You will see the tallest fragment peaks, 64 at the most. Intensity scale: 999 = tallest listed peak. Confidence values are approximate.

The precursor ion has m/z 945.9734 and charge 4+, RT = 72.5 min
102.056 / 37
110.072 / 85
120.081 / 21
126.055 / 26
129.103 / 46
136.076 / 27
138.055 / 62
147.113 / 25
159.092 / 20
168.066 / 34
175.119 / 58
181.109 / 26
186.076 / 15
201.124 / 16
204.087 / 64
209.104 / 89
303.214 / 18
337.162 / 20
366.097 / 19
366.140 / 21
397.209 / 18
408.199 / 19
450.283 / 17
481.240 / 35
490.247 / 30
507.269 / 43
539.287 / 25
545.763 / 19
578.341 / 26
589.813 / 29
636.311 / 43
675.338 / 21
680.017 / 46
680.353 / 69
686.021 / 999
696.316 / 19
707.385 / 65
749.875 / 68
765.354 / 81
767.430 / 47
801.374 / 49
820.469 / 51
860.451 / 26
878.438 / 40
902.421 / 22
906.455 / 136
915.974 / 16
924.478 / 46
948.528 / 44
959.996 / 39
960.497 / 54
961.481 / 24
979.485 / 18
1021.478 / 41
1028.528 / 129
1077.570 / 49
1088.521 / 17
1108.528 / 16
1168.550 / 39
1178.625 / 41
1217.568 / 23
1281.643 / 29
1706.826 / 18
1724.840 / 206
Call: TRSHEAQVQEM[+15.9949]RQKHAQAVEELTEQLEQFKR (high, 90%)
Formula: C158H258N52O54S
Calculated mass: 3779.8762 Da
Precursor error: -3.1 ppm
Organism: Homo sapiens
Precursor neutral mass: 3779.864 Da
Fragment ions:
175.119	y1+
303.214	y2+
450.283	y3+
578.341	y4+
707.385	y5+
820.469	y6+
948.528	y7+
1077.570	y8+
539.287	y8++
1178.625	y9+
589.813	y9++
860.451	y14++
924.478	y15++
959.996	y16++
1028.528	y17++
686.021	y17+++
915.974	y15-NH3++
181.109	int(HA-CO)
209.104	int(HA)
337.162	int(HAQ)
408.199	int(HAQA)
102.056	E immonium
110.072	H immonium
120.081	F immonium
960.497	y16++ isotope

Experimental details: This sample is of Homo sapiens origin. Conditions of this sample: material: kidney tissue; method: LC-MS/MS, Q Exactive HF. The peptide ions were fragmented by HCD.